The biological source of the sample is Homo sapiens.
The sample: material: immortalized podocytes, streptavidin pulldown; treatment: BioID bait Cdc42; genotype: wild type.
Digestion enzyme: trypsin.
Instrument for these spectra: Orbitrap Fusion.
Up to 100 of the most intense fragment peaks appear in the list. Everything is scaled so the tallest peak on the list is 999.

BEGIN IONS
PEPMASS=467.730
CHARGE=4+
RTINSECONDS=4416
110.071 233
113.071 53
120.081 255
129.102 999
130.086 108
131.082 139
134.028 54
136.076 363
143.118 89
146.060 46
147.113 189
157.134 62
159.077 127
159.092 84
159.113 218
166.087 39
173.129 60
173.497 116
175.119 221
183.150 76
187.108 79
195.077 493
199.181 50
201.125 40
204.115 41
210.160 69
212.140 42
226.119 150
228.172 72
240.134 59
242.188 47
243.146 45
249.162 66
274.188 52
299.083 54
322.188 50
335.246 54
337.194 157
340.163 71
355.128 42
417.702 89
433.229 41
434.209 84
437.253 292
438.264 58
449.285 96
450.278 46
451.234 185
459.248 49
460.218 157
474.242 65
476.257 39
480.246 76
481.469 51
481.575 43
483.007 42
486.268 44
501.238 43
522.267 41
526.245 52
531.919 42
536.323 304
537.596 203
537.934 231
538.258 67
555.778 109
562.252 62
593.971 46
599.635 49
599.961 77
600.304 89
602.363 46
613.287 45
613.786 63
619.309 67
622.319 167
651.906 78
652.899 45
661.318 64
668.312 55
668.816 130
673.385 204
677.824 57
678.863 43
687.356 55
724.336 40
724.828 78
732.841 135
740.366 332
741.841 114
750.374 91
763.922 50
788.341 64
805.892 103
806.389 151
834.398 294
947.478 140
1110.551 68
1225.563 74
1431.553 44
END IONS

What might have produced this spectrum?
ASVKEQDYLC(+58.01)HVYVR
How sure: 0.99

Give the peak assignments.
175.12 -> y1; 274.19 -> y2; 437.25 -> y3; 536.32 -> y4; 673.39 -> y5; 337.19 -> y5++; 834.40 -> y6; 417.70 -> y6++; 947.48 -> y7; 474.24 -> y7++; 1110.55 -> y8; 555.78 -> y8++; 1225.56 -> y9; 613.29 -> y9++; 741.84 -> y11++; 805.89 -> y12++; 537.60 -> y12+++; 599.64 -> y14+++; 159.08 -> b2; 668.31 -> y10-H2O++; 668.82 -> y10-NH3++; 732.84 -> y11-H2O++; 240.13 -> b3-H2O; 740.37 -> b7-H2O; 131.08 -> a2; 110.07 -> immonium H; 136.08 -> immonium Y; 537.93 -> y12+++ M+1; 613.79 -> y9++ M+1; 806.39 -> y12++ M+1

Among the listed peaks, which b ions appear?
b2.

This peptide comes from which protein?
Synaptobrevin homolog YKT6 (YKT6, O15498), residues 57 to 71.

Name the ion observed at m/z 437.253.
That peak, m/z 437.253, is y3: the last 3 residues (YVR), charge 1+.

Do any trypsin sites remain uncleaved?
missed=1; after K4.